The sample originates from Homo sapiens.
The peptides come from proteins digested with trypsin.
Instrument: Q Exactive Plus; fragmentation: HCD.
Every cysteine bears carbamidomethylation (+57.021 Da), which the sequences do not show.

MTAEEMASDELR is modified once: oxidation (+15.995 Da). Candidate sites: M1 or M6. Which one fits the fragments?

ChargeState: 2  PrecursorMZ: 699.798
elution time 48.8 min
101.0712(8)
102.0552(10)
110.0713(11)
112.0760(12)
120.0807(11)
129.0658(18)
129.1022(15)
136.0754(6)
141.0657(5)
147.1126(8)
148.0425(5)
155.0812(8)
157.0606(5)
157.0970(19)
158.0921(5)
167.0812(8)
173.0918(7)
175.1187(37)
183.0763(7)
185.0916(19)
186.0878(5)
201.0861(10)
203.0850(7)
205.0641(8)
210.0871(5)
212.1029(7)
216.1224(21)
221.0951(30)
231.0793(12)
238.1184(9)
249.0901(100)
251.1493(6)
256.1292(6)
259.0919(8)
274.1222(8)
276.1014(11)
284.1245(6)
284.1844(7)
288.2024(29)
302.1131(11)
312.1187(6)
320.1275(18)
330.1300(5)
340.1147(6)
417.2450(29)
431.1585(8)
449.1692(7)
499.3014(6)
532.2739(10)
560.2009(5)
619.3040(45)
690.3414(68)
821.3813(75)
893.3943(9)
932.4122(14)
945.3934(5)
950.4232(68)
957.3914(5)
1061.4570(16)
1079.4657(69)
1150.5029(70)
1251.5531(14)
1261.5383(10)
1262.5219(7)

The modification resides on M1; written in full, M(ox)TAEEMASDELR. The site that agrees with b2 at 249.0901, y7 at 821.3813 and y10 at 1150.5029 is M1 and not M6.

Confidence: 99%
Fragment ions: 102.06 is E immonium | 155.08 is int(TA-H2O) | 158.09 is y1-NH3 | 173.09 is int(TA) | 175.12 is y1 | 183.08 is int(AE-H2O) | 185.09 is b2-CH4SO | 201.09 is int(AE) | 203.09 is int(MA) | 221.10 is a2 | 231.08 is b2-H2O | 249.09 is b2 | 256.13 is b3-CH4SO | 259.09 is int(EE) | 288.20 is y2 | 302.11 is b3-H2O | 312.12 is int(AEE-H2O) | 320.13 is b3 | 330.13 is int(AEE) | 417.25 is y3 | 431.16 is b4-H2O | 449.17 is b4 | 532.27 is y4 | 560.20 is b5-H2O | 619.30 is y5 | 690.34 is y6 | 821.38 is y7 | 932.41 is y8-H2O | 950.42 is y8 | 1061.46 is y9-H2O | 1079.47 is y9 | 1150.50 is y10 | 1251.55 is y11